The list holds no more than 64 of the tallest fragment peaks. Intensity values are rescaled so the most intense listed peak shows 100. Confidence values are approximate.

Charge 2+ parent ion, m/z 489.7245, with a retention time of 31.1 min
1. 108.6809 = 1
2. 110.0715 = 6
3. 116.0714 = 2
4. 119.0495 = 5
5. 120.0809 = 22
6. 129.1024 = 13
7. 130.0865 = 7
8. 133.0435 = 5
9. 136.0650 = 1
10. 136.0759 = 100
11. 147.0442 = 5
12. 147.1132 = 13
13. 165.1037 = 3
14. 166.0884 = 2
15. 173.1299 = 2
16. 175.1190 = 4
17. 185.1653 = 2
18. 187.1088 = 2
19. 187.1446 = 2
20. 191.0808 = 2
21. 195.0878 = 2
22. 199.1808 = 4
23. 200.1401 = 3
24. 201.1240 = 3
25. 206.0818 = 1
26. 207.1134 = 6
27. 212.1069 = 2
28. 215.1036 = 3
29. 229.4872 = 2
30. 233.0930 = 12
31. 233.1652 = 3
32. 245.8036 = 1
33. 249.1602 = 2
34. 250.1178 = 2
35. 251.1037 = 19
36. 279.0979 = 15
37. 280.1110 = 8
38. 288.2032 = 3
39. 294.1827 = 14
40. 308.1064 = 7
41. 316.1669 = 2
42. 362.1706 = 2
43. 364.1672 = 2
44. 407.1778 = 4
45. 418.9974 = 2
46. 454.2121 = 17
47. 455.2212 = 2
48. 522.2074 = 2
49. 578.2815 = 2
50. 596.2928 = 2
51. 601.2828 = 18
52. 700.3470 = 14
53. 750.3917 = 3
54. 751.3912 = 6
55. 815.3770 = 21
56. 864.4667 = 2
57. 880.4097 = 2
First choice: YDVFC(+57.02)FK
Estimated confidence: very high, 99%
Alternative assignments: none
Chemical formula: C47H63N9O12S
Theoretical neutral mass: 977.4317 Da
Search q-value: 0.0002
Stretches of unproven order: none
Annotation: y1 (147.11), y2 (294.18), y3 (454.21), y4 (601.28), y5 (700.35), y6 (815.38), b2 (279.10), y1-H2O (129.10), y1-NH3 (130.09), a2 (251.10), DV-CO internal (187.11), DV internal (215.10), FC(+57.02)-CO internal (280.11), FC(+57.02) internal (308.11), DVF internal (362.17), VFC(+57.02) internal (407.18), Imm-F (120.08), Imm-C(cam) (133.04), Imm-Y (136.08)

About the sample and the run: Digestion was done with trypsin. These are HCD spectra.